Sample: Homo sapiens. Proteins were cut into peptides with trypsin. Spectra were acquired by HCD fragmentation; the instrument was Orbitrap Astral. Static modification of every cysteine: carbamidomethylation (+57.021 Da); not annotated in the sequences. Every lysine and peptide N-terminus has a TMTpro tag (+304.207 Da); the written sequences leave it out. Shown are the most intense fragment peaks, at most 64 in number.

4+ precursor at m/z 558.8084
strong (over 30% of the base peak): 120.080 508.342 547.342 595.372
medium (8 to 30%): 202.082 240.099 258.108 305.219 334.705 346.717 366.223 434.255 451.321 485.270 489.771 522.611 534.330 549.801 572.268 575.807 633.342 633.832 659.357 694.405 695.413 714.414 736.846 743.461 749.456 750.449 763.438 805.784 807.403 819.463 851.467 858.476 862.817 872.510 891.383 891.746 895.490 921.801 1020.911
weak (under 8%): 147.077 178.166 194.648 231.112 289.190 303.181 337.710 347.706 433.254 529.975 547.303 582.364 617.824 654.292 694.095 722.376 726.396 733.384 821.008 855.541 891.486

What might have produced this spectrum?
ELFSNLQEFAGPSGK 99%

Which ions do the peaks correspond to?
* 120.080 = Imm-F
* 289.190 = y3-H2O++
* 337.710 = y4-H2O++
* 346.717 = y4++
* 366.223 = y5-H2O++
* 434.255 = b1
* 451.321 = y1
* 508.342 = y2
* 547.342 = b2
* 595.372 = y3
* 694.405 = b3
* 726.396 = y11++
* 749.456 = y5
* 763.438 = b4-H2O
* 891.486 = y14-NH3++
* 895.490 = b5

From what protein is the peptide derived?
Thiol S-methyltransferase TMT1A (TMT1A, Q9H8H3), residues 57 to 71.

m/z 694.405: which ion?
The peak at m/z 694.405 is the ion b3, which here means the first 3 residues (ELF), charge 1+.

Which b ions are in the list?
b1, b2, b3 and b5.